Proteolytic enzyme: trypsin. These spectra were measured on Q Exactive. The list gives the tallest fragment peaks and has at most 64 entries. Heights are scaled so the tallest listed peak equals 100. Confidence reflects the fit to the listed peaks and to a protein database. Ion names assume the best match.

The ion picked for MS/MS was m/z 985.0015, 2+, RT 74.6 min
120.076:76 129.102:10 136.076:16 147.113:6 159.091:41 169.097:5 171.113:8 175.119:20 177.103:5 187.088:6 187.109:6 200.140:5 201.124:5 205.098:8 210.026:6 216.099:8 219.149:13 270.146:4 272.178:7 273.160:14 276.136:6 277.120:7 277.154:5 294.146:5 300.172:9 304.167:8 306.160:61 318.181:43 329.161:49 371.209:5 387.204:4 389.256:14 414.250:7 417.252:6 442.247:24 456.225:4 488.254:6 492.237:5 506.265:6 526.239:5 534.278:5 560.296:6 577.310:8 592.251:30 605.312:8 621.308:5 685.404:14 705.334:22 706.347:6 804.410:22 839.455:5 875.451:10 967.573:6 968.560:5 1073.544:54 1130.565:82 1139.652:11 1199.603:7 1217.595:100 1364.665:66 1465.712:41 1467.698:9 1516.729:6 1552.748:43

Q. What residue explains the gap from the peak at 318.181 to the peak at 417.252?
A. The match is valine (V): gap 99.071, residue mass 99.068.

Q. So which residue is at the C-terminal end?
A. Arginine (R).

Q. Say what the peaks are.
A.
175.12	y1 +R
306.16	y2 +M
592.25	y5 +GND
705.33	y6 +I
804.41	y7 +V
1073.54	y10 +PTA
1130.57	y11 +G
1217.60	y12 +S
1364.67	y13 +F
1465.71	y14 +T
1552.75	y15 +S
171.11	b2 +IG
318.18	b3 +F
417.25	b4 +V
300.17	b3-H2O
389.26	a4
169.10	internal-VS-H2O
177.10	internal-GF-CO
187.11	internal-VS
205.10	internal-GF
270.15	internal-PTA
304.17	internal-GFV

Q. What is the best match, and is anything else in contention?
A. IGFVSTFSGPTAVIGNDMR, 99%

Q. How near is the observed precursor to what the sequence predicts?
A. Calculation gives m/z 984.9960, hence an error of +5.6 ppm.

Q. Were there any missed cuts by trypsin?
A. No, none.

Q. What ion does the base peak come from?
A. Peak at m/z 1217.595, assigned y12: the last 12 residues (SGPTAVIGNDMR), charge 1+.

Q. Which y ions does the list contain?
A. y1, y2, y5, y6, y7, y10, y11, y12, y13, y14 and y15.